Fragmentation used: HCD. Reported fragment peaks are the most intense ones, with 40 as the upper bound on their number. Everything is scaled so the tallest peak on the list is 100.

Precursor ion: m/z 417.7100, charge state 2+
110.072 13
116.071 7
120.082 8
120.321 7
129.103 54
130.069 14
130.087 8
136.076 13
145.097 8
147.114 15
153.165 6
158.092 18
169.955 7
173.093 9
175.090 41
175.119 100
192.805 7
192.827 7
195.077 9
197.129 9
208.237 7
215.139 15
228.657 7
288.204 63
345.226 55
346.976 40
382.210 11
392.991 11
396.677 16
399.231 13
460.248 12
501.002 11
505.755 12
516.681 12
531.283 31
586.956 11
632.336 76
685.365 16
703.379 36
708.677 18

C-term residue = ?
R = arginine.

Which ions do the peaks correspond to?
{"175.119": "y1", "288.204": "y2", "345.226": "y3", "460.248": "y4", "531.283": "y5", "632.336": "y6", "703.379": "y7", "158.092": "y1-NH3", "685.365": "y7-H2O", "175.090": "a2", "145.097": "AT-CO internal", "173.093": "AT internal"}

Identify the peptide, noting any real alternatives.
MATADGLR [confident, 99%]

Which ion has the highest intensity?
That peak, m/z 175.119, is y1: the last residue (R), charge 1+.